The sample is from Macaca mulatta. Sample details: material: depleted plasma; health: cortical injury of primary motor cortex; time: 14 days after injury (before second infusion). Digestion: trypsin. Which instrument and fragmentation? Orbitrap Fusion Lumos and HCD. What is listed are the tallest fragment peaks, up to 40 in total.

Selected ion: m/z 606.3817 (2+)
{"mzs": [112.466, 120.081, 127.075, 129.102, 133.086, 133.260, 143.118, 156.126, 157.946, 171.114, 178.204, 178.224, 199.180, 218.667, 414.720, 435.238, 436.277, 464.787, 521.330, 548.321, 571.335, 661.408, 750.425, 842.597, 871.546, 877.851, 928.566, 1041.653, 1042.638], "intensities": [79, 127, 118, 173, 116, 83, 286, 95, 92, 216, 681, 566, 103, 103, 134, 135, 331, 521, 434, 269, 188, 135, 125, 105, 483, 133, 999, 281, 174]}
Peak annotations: {"435.238": "y3 +C(cam)KK", "548.321": "y4 +I", "661.408": "y5 +I", "871.546": "y7 +PL", "436.277": "y7^2", "928.566": "y8 +G", "464.787": "y8^2", "1041.653": "y9 +I", "521.330": "y9^2", "171.114": "b2 +GL", "129.102": "y1-H2O", "143.118": "a2"}
Call: GLIGPLIIC(cam)KK, toss-up, 50%; GLIGPLLIC(cam)KK, toss-up, 50%
Mass alone cannot separate the I and L versions.